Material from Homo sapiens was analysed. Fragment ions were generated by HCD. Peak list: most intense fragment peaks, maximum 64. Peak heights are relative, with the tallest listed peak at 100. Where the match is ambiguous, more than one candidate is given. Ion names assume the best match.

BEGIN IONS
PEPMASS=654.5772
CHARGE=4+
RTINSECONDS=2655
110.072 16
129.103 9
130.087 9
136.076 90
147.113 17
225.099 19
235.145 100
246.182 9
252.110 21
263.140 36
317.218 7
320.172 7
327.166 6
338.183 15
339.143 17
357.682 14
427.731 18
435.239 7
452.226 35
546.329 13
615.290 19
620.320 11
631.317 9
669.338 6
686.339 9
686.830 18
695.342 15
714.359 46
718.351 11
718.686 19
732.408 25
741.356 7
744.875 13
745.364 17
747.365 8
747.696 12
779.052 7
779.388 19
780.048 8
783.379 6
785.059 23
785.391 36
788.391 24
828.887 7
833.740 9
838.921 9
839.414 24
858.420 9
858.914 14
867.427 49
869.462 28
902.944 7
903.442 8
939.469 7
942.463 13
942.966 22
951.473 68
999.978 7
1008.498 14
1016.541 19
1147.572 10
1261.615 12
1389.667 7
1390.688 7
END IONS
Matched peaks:
147.113: y1+ +K
246.182: y2+ +V
317.218: y3+ +A
546.329: y5+ +TQ
732.408: y6+ +W
869.462: y7+ +H
435.239: y7++
1016.541: y8+ +F
1147.572: y9+ +M
1261.615: y10+ +N
631.317: y10++
1389.667: y11+ +Q
695.342: y11++
744.875: y12++ +V
788.391: y13++ +S
838.921: y14++ +T
867.427: y15++ +G
902.944: y16++ +A
951.473: y17++ +P
1008.498: y18++ +N
718.351: y19+++ +H
747.365: y20+++ +S
785.059: y21+++ +L
839.414: y22+++ +Y
263.140: b2+ +VY
714.359: b6+
357.682: b6++
939.469: b9+ +PAG
942.463: b17++
129.103: y1-H2O+
130.087: y1-NH3+
686.339: y11-H2O++
686.830: y11-NH3++
779.388: y13-H2O++
858.420: y15-H2O++
858.914: y15-NH3++
942.966: y17-NH3++
999.978: y18-NH3++
669.338: b13-NH3++
235.145: a2+
225.099: int(SH)
252.110: int(HN)
320.172: int(LSH-H2O)
327.166: int(PAGT)
338.183: int(LSH)
339.143: int(SHN)
452.226: int(LSHN)
110.072: imm H
136.076: imm Y
718.686: y19+++ M+1
747.696: y20+++ M+1
785.391: y21+++ M+1
903.442: y16++ M+1
Ranking:
1. VYLSHNPAGTSVQNMFHWTQAVK, almost certain
Elemental formula: C118H175N33O33S | Calculated mass: 2614.2751 Da | Error: +1.8 ppm | Bonds covered: 21 of 22 | Organism: Homo sapiens | Observed mass: 2614.280 Da